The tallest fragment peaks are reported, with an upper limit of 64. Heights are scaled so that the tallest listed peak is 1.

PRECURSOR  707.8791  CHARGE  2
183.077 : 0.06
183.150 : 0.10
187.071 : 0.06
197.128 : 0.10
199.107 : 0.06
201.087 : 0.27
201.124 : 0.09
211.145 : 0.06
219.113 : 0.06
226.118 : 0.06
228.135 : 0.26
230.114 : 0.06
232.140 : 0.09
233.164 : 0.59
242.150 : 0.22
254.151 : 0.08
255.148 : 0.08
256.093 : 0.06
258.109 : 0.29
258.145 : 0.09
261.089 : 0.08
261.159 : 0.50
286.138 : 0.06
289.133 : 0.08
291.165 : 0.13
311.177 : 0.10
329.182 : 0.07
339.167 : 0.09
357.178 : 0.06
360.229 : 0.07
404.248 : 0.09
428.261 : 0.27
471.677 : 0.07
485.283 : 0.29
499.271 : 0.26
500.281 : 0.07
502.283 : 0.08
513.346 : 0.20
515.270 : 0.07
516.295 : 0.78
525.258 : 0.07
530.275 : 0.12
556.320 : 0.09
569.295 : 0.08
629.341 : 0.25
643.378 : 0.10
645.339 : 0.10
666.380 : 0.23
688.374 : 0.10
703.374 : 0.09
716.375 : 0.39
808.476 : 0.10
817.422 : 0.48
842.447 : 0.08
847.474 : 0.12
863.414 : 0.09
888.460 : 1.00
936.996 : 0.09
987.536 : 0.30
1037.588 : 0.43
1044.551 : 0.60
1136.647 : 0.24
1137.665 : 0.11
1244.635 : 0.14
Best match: AVAEGVATAEPLMR
Confidence: highly likely
Mods: none | Chemical formula: C60H103N17O20S | Theoretical neutral mass: 1413.7286 Da | Precursor mass error: +10.6 ppm | Explained intensity: 44% | Bonds covered: 9 of 13 | Source protein: Glycerol-3-phosphate dehydrogenase [NAD(+)] (LMXM_10_0510, E9AN61) | Protein positions: 298-311
Fragment assignments: 228.135 -> int. GVA, 242.150 -> b3, 258.109 -> int. AEG, 286.138 -> int. EGV, 289.133 -> y2-NH3, 329.182 -> int. GVAT, 357.178 -> int. VAEG, 499.271 -> y4-NH3, 516.295 -> y4, 645.339 -> y5, 716.375 -> y6, 817.422 -> y7, 888.460 -> y8, 987.536 -> y9, 1044.551 -> y10, 1244.635 -> y12

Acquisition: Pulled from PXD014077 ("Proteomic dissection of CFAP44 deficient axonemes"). Biological source: Leishmania mexicana MHOM/GT/2001/U1103. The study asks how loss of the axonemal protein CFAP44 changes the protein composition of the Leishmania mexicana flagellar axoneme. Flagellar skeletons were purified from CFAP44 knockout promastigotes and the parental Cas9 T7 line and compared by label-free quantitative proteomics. Conditions of this sample: strain: MHOM/GT/2001/U1103 Cas9 T7; material: flagellar skeletons (axonemes) of promastigotes; genotype: parental (Cas9 T7); extract: detergent- and salt-insoluble flagellar skeleton fraction. The sample was digested using trypsin. Spectra were acquired by HCD fragmentation; the instrument was Q Exactive.